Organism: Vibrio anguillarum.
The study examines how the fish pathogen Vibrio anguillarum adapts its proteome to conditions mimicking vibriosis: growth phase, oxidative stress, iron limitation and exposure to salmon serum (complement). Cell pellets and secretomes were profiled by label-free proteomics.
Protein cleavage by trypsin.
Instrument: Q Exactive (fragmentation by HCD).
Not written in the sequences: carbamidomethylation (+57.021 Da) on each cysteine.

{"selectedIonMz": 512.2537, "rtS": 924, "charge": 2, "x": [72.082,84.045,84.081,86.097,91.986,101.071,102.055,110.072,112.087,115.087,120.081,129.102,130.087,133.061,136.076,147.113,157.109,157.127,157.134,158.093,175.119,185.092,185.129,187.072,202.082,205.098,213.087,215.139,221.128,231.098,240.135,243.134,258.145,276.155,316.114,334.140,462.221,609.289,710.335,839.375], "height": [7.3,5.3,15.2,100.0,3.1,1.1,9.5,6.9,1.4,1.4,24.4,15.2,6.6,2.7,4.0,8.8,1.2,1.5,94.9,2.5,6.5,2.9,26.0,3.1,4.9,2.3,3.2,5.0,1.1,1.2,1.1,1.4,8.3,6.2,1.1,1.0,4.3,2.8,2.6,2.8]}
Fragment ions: 86.097 = immonium L/I, 157.134 = a2, 185.129 = b2, 120.081 = immonium F, 129.102 = y1-H2O, 84.081 = immonium K-NH3, 102.055 = immonium E, 147.113 = y1, 258.145 = y2-H2O, 130.087 = y1-NH3, 276.155 = y2, 84.045 = immonium E-H2O, 215.139 = internal LE-CO, 462.221 = y4, 213.087 = internal ET-H2O, 187.072 = internal GE, 609.289 = y5, 839.375 = y7, 710.335 = y6, 205.098 = internal FG, 243.134 = internal LE, 231.098 = internal ET, 316.114 = internal GEE, 334.140 = internal FGE
Hits: {"ALETFGEEK": 0.99}
PTMs: none | Calculated mass: 1022.4920 Da | Matched intensity: 88% | From protein: Phosphoenolpyruvate-protein phosphotransferase (ptsI, A0ABD4QV93) | Protein positions: 61-69 | Species: Vibrio anguillarum | Neutral mass: 1022.493 Da